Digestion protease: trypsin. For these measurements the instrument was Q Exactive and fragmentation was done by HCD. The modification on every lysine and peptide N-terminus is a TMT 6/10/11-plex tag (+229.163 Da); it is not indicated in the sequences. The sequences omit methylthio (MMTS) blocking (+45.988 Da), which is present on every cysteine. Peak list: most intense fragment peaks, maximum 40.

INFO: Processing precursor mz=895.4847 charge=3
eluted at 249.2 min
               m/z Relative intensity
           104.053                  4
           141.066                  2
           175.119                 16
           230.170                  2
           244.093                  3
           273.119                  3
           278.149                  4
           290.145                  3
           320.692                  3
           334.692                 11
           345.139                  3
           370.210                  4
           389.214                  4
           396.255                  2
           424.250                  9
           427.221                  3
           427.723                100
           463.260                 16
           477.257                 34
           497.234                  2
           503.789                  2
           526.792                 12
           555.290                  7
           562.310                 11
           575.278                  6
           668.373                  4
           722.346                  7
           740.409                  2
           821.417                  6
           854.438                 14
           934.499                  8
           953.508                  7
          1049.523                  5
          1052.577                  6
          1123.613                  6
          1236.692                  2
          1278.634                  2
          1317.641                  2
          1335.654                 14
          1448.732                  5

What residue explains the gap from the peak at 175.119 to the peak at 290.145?
With a residue mass of 115.027, aspartate (D) matches the gap of 115.026.

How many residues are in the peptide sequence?
The peptide has 23 residues.

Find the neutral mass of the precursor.
Evaluating 3 × (m/z − 1.00728) gives 2683.432 Da.

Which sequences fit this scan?
1. GHMLADVVAIIGTQDIVFGEVDR: 99%

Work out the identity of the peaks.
[(104.053, "M immonium"), (175.119, "y1"), (230.170, "cleaved tag"), (244.093, "int QD"), (273.119, "y2-NH3"), (278.149, "b3²⁺"), (290.145, "y2"), (334.692, "b4²⁺"), (345.139, "int TQD"), (370.210, "b5²⁺"), (389.214, "y3"), (396.255, "a2"), (424.250, "b2"), (427.723, "b6²⁺"), (477.257, "b7²⁺"), (526.792, "b8²⁺"), (555.290, "b3"), (562.310, "b9²⁺"), (575.278, "y5"), (668.373, "b4"), (722.346, "y6"), (821.417, "y7"), (854.438, "b6"), (934.499, "y8"), (953.508, "b7"), (1049.523, "y9"), (1052.577, "b8"), (1123.613, "b9"), (1236.692, "b10"), (1278.634, "y11"), (1317.641, "y12-H2O"), (1335.654, "y12"), (1448.732, "y13")]